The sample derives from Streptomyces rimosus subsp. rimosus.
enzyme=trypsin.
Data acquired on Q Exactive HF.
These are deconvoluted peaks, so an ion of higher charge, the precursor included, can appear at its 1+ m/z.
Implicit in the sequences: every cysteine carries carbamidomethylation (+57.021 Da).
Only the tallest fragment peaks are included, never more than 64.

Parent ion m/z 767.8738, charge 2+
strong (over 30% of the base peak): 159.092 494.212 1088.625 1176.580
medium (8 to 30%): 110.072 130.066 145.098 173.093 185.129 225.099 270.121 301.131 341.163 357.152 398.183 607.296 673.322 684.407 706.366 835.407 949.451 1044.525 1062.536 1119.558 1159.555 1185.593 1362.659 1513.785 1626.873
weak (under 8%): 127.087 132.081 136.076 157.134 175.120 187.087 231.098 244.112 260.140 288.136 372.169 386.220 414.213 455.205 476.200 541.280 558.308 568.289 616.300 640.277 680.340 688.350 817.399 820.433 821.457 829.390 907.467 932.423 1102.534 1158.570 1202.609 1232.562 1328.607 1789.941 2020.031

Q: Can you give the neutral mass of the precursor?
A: 1533.733 Da [(m/z − 1.00728) × 2].

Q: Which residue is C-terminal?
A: Asparagine, written N.

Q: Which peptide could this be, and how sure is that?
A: ATWGGLNEVLHSHN (confident)

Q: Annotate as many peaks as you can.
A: {"270.121": "y2", "357.152": "y3", "494.212": "y4", "607.296": "y5", "706.366": "y6", "835.407": "y7", "949.451": "y8", "1062.536": "y9", "1119.558": "y10", "1176.580": "y11", "1362.659": "y12", "173.093": "b2", "829.390": "b8", "476.200": "y4-H2O", "688.350": "y6-H2O", "817.399": "y7-H2O", "932.423": "y8-NH3", "1044.525": "y9-H2O", "1102.534": "y10-NH3", "1158.570": "y11-H2O", "1159.555": "y11-NH3", "673.322": "y12-NH3 2+", "341.163": "b3-H2O", "398.183": "b4-H2O", "455.205": "b5-H2O", "568.289": "b6-H2O", "145.098": "a2", "225.099": "int(HS)", "260.140": "int(TW-CO)", "288.136": "int(TW)", "301.131": "int(WGG)", "414.213": "int(WGGL)", "110.072": "imm. H", "159.092": "imm. W"}

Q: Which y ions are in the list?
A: y2, y3, y4, y5, y6, y7, y8, y9, y10, y11 and y12.

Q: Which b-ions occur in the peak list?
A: b2 and b8.

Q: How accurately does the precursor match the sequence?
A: The calculated m/z equals 767.8735; accordingly, the error equals +0.4 ppm.

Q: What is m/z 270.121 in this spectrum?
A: The m/z 270.121 peak is y2, meaning the last 2 residues (HN), charge 1+.